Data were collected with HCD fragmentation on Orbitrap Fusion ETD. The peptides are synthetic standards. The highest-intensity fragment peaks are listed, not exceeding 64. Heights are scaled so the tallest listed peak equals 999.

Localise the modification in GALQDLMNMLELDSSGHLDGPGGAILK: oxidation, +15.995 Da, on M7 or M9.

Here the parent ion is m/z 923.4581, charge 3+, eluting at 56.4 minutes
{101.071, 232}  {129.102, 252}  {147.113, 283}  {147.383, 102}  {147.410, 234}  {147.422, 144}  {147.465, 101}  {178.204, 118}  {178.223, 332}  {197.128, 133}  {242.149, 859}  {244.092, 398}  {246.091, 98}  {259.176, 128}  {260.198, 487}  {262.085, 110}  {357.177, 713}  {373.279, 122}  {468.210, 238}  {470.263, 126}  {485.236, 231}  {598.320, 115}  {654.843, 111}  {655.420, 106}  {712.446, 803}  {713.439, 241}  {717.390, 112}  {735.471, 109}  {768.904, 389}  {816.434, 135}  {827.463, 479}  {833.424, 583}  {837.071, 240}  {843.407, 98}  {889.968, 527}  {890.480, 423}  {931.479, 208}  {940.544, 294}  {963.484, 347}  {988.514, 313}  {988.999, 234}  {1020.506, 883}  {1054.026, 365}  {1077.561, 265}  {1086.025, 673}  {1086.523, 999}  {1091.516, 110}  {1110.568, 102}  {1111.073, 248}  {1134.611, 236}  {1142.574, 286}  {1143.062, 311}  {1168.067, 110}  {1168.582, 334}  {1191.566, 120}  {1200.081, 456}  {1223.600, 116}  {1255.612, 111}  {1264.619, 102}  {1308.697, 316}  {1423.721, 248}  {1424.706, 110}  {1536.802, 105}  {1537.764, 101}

site: M9 | peptide: GALQDLMNM(+15.99)LELDSSGHLDGPGGAILK. A fit to b8 at 843.407, y19++ at 963.484 and y20++ at 1020.506 is obtained with M9 and not with M7.

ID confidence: confident
What each peak is: y21++ 13C at 1086.523; y20++ at 1020.506; b3 at 242.149; internal LQD at 357.177; y21++ at 1086.025; y17++ at 833.424; y18++ at 889.968; y2 at 260.198; y9 at 827.463; y23++ at 1200.081; y18++ 13C at 890.480; internal QD at 244.092; y16++ at 768.904; y21-CH4SO++ at 1054.026; y19++ at 963.484; b11-CH4SO at 1168.582; y14 at 1308.697; y20-CH4SO++ at 988.514; y22++ 13C at 1143.062; y10 at 940.544; y22++ at 1142.574; y1 at 147.113; y1-H2O at 129.102; y22-CH4SO++ 13C at 1111.073; y15 at 1423.721; b5-NH3 at 468.210; y20-CH4SO++ 13C at 988.999; a2 at 101.071; b5 at 485.236; y19-CH4SO++ at 931.479; internal LQDL at 470.263; y3 at 373.279; y23-NH3++ at 1191.566; b6 at 598.320; y24-NH3++ at 1255.612; y14++ at 654.843; internal NM(+15.99) at 262.085; y15 13C at 1424.706; y7 at 655.420; y16 at 1536.802; y22-CH4SO++ at 1110.568; internal MN at 246.091; b8 at 843.407